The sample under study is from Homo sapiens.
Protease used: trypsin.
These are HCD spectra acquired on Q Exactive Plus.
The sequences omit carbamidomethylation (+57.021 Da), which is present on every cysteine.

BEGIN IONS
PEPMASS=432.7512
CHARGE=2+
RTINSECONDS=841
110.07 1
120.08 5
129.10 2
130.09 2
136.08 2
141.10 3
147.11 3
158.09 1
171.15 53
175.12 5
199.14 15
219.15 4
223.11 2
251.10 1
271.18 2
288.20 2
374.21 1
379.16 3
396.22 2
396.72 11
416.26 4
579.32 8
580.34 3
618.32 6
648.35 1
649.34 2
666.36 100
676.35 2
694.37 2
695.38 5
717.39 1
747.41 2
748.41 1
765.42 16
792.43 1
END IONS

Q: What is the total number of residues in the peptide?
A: 7 residues.

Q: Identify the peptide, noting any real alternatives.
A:
1. VVSYQIR (99%)

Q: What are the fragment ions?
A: 666.36 is y5, 171.15 is a2, 765.42 is y6, 199.14 is b2, 579.32 is y4, 175.12 is y1, 416.26 is y3, 379.16 is internal SYQ, 223.11 is internal SY-CO, 747.41 is y6-H2O, 288.20 is y2, 271.18 is y2-NH3, 136.08 is imm Y, 158.09 is y1-NH3, 648.35 is y5-H2O, 251.10 is internal SY, 374.21 is y6-H2O^2+

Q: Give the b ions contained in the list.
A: b2.

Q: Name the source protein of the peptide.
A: Probable ATP-dependent RNA helicase DHX37 (DHX37, Q8IY37), residues 328 to 334.

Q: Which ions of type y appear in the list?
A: y1, y2, y3, y4, y5 and y6.